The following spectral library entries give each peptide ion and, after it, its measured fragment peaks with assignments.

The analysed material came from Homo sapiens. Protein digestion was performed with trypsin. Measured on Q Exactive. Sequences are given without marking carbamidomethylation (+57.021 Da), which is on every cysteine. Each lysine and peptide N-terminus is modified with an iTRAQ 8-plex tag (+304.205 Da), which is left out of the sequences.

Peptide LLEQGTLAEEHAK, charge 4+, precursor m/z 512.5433
102.055,7 <immonium E> | 110.072,100 <immonium H> | 126.055,3
128.062,3 | 129.103,4 | 132.077,3
133.043,3 | 136.076,8 | 139.087,12
141.093,14 | 141.102,18 | 143.100,18
145.100,15 | 145.110,8 | 147.108,26
149.116,8 | 153.109,15 | 156.077,3
157.097,8 | 158.081,3 | 158.093,3
159.104,12 | 160.088,24 | 161.111,11
162.094,26 | 163.098,27 | 163.111,12
165.118,14 | 175.119,15 | 181.108,4
201.183,61 | 203.184,16 | 205.190,14
209.103,8 | 215.122,4 | 219.193,32
220.643,5 | 221.103,6 | 221.194,8
223.200,7 | 233.132,3 | 235.119,4
249.098,6 | 267.108,4 | 271.167,4
304.171,3 | 305.209,15 <cleaved tag> | 323.221,4
330.210,17 <y3²⁺> | 337.194,3 | 346.197,4
362.231,3 | 376.248,7 | 418.294,4 <b1>
419.241,3 | 420.237,45 | 437.241,3
440.279,40 | 442.268,6 | 446.272,3
451.315,38 <y1> | 463.279,7 | 490.273,3
491.275,46 | 496.268,5 | 503.269,3
506.789,7 | 521.284,8 | 522.354,31 <y2>
523.365,5 | 551.312,6 <y7²⁺> | 560.332,3
562.351,5 | 569.320,6 | 579.323,3
579.832,9 | 590.343,18 | 608.346,4
614.826,8 | 616.356,3 | 616.877,6
621.350,8 <y9-H2O²⁺> | 630.357,6 <y9²⁺> | 649.347,4
652.360,7 | 659.415,8 <y3> | 670.369,3
672.863,3 | 673.376,5 | 680.878,6
685.869,4 <y10-NH3²⁺> | 686.863,3 | 691.388,3
694.370,3 <y10²⁺> | 694.878,15 | 707.344,5
708.356,3 | 720.383,11 | 771.424,3 <y4-NH3>
799.416,4
Conf.: very likely, 95%

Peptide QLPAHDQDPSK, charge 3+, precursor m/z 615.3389
101.071,2 <immonium Q> | 110.072,100 <immonium H> | 136.076,2
139.087,10 | 141.093,20 | 141.103,7
143.100,30 | 145.100,26 | 145.110,15
147.109,16 | 149.116,7 | 157.097,7
158.081,4 | 158.093,5 | 159.104,10
160.088,41 | 161.111,12 | 162.094,44
163.098,57 | 163.111,16 | 166.061,11
170.101,2 | 171.076,2 | 175.119,14
176.115,2 | 188.110,6 | 188.151,2
201.183,66 | 203.184,26 | 205.190,17
207.124,5 | 209.103,3 | 219.192,31
221.194,15 | 223.201,6 | 235.119,31
253.093,14 | 305.209,18 <cleaved tag> | 306.157,4 <int PAH>
318.203,4 <y3²⁺> | 322.237,3 | 323.221,2
354.743,5 | 359.205,2 | 364.163,2
376.246,15 | 386.745,2 | 405.273,6 <a1>
412.261,2 | 415.244,4 | 420.237,5
421.185,7 | 426.253,2 <b5²⁺> | 432.259,11
433.268,47 <b1> | 442.267,5 | 447.287,8
451.316,28 <y1> | 483.768,9 <b6²⁺> | 488.780,7
496.176,9 <int HDQD> | 518.364,9 <a2> | 522.355,9
534.279,5 | 538.345,10 <y2> | 546.352,38 <b2>
547.802,2 <b7²⁺> | 556.279,4 | 567.343,2
585.362,5 | 604.813,2 | 605.312,6 <b8²⁺>
605.814,7 <b8²⁺+i> | 606.374,2 | 607.360,5
633.348,25 | 635.401,40 <y3> | 636.412,7
643.399,2 <b3> | 649.829,2 <y9²⁺> | 664.270,7
685.417,2 | 686.447,9 <a4> | 714.442,23 <b4>
734.428,4 | 735.418,2 | 772.480,5
788.428,6 | 845.443,4 | 871.543,2
909.515,4 | 924.531,5 | 925.527,29
993.522,5 <y6> | 1067.610,5 | 1081.626,4
1082.600,2 | 1083.627,6 | 1085.627,11
1087.634,5
Conf.: near certain, 99%

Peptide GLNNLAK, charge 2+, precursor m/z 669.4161
100.085,7 | 101.071,4 | 110.072,31
112.087,4 | 127.086,2 | 129.102,5
132.068,2 | 133.043,5 | 136.076,4
139.087,13 | 141.093,17 | 141.102,13
143.082,4 | 143.101,56 | 144.106,4
145.100,54 | 145.110,22 | 147.108,21
149.117,7 | 157.097,6 | 158.081,10
159.104,13 | 160.088,49 | 161.110,18
162.094,56 | 163.098,65 | 163.111,29
165.118,5 | 171.076,9 | 175.119,24
176.114,6 | 188.110,5 | 188.148,5
201.180,100 | 203.184,27 | 205.191,13
219.191,44 | 221.194,12 | 223.201,7
233.131,4 | 259.093,5 | 303.197,3
304.229,10 | 305.209,70 <cleaved tag> | 309.216,2
323.220,6 | 362.229,46 <b1> | 376.285,17
388.283,13 | 403.277,5 | 404.277,77
418.295,11 | 420.237,6 | 447.319,16 <a2>
450.311,5 | 451.315,79 <y1> | 475.315,17 <b2>
485.214,2 | 489.371,4 | 517.362,27
522.349,17 <y2> | 559.310,2 | 566.346,8
576.398,4 | 586.381,8 | 589.356,14 <b3>
604.397,15 | 619.894,7 | 635.435,5 <y3>
637.379,5 | 646.399,7 | 660.900,9 <prec-NH3²⁺>
686.368,4 <b4-NH3> | 703.400,22 <b4> | 704.394,7
721.427,4 | 729.422,5 | 734.433,36
749.480,5 <y4> | 788.494,8 | 816.481,11 <b5>
821.463,21 | 863.525,11 <y5> | 874.488,5
887.515,15 <b6> | 904.519,4 | 905.531,5
934.547,27 | 1015.608,4 | 1016.601,6
1033.622,55 | 1035.619,6 | 1118.601,4
1119.640,12 | 1175.722,5 | 1176.705,7
1177.707,12 | 1193.731,13 | 1194.749,9
1195.728,28
Conf.: very likely, 95%

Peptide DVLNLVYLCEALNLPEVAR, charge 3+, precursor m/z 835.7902
101.071,4 | 102.055,11 <immonium E> | 104.053,11
110.072,19 | 130.065,5 | 133.043,15 <immonium C(cam)>
133.086,10 | 136.076,76 <immonium Y> | 139.087,5
141.093,14 | 141.103,6 | 143.101,14
145.100,15 | 145.110,3 | 147.108,17
149.116,4 | 157.097,4 | 158.092,5 <y1-NH3>
159.092,15 | 159.104,4 | 162.095,4
163.111,5 | 171.075,3 | 175.119,24 <y1>
183.113,5 | 183.149,4 | 187.106,3
199.071,4 | 199.107,13 | 200.139,3
201.123,4 | 201.183,32 | 203.184,13
211.144,10 | 219.193,20 | 221.193,11
227.102,26 | 228.134,17 | 246.155,10 <y2>
249.159,3 | 253.079,3 | 255.087,18
257.092,6 | 259.093,16 | 274.118,3
274.274,100 | 277.116,3 | 290.080,15
305.208,15 | 326.170,4 <int PEV> | 345.223,5 <y3>
346.177,5 | 361.118,17 <int CEA> | 373.717,5
392.181,11 | 404.277,12 | 418.293,23
420.235,18 <b1> | 430.260,10 | 430.767,6
451.316,29 | 479.794,16 | 517.363,9
519.306,18 <b2> | 538.347,3 | 554.298,5 <y5-NH3>
568.455,3 | 571.320,49 <y5> | 580.356,4
588.399,3 | 632.388,14 <b3> | 652.392,3
684.400,14 <y6> | 685.412,5 | 693.422,4
741.403,3 | 746.431,47 <b4> | 764.460,10
770.504,4 | 798.450,25 <y7> | 859.512,44 <b5>
872.966,3 | 911.517,20 <y8> | 928.765,3
930.579,3 | 958.584,39 <b6> | 982.571,17 <y9>
1035.580,4 | 1094.579,4 <y10-NH3> | 1111.611,11 <y10>
1112.600,4 | 1121.648,20 <b7> | 1122.629,4
1152.624,3 | 1229.707,4 | 1251.698,5
1261.664,3 | 1271.631,5 <y11> | 1364.778,5
1365.719,4
Conf.: near certain, 99%